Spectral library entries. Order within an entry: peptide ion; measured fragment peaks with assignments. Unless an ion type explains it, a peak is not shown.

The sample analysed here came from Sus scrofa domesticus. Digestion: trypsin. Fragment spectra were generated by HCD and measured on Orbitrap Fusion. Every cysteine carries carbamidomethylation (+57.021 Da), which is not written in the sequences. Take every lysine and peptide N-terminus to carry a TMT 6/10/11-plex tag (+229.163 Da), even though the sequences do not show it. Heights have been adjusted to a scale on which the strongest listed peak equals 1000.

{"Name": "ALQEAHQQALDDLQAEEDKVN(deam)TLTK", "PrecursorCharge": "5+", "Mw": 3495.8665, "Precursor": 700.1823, "mz_values": [102.055, 110.071, 230.170, 376.275, 440.247, 477.322, 504.277, 568.305, 603.824, 631.908, 671.391, 691.452, 742.428, 775.392, 775.891, 818.458, 853.982, 879.487], "intensity_values": [134, 277, 1000, 996, 94, 308, 173, 306, 328, 120, 112, 79, 225, 472, 501, 94, 136, 132], "assignment": ["E immonium", "H immonium", "whole tag", "y1", "b6^2", "y2", "b7^2", "b8^2", "b9^2", "y7^2", "b4", "y4", "b5", "b12^2", "b12^2 13C", "y10^2", "y11^2", "b6"]}
Posterior probability: 0.95

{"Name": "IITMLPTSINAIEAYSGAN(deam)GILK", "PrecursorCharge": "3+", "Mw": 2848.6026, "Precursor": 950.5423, "mz_values": [136.075, 158.092, 186.086, 230.170, 243.133, 299.171, 343.254, 376.275, 456.337, 489.359, 513.266, 557.385, 584.303, 602.442, 659.464, 688.425, 773.513, 774.492, 801.509, 845.524, 902.548, 971.570, 989.580, 999.609, 1068.630, 1086.640, 1152.642, 1223.678], "intensity_values": [151, 50, 45, 347, 52, 81, 125, 657, 78, 402, 98, 122, 98, 98, 388, 348, 48, 250, 1000, 83, 214, 44, 187, 77, 104, 80, 103, 48], "assignment": ["Y immonium", "int(NA-CO)", "int(NA)", "whole tag", "int(IE)", "int(INA)", "b1", "y1", "b2", "y2", "int(PTSIN)", "b3", "int(PTSINA)", "y3", "y4", "b4", "a5", "y5", "b5", "y6", "y7", "y8-H2O", "y8", "b7", "b8-H2O", "b8", "y9", "y10"]}
Posterior probability: 0.99